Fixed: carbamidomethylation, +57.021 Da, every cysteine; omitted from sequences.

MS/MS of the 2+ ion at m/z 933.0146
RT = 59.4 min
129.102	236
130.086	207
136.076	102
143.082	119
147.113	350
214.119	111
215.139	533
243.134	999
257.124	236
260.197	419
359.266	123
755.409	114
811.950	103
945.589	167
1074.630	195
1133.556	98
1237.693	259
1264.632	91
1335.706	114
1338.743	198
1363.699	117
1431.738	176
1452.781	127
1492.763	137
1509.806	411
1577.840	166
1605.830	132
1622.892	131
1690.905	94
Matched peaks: [(129.102, "y1-H2O"), (130.086, "y1-NH3"), (136.076, "imm Y"), (147.113, "y1"), (215.139, "a2"), (243.134, "b2"), (260.197, "y2"), (359.266, "y3"), (755.409, "y13²⁺"), (811.950, "y14²⁺"), (945.589, "y8"), (1074.630, "y9"), (1133.556, "b10"), (1237.693, "y10"), (1338.743, "y11"), (1452.781, "y12"), (1509.806, "y13"), (1577.840, "a14"), (1605.830, "b14"), (1622.892, "y14")]
Candidate: IQ[Deamidated]IGNTYEGRPIYVLK
ID confidence: secure, 99%
Mods: deamidation on Q2
Chemical formula: C86H137N21O25
Calculated monoisotopic mass: 1864.0094 Da
Error: +2.8 ppm
Intensity explained: 81%
Protein match: Carboxypeptidase A1 (CPA1, P15085)
Protein positions: 146-161
Organism: Homo sapiens
Order not shown by the fragments: I1-Q2, G9-R10, P11-Y13

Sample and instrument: This one is from Homo sapiens. Sample conditions: clinical group: histologically normal; time: adult; material: pancreas; extract: basic reversed-phase peptide fractionation; method: basic reversed-phase fractionation, LTQ Orbitrap Elite; fraction: 17. Digest: trypsin. Tandem mass spectra were obtained by HCD.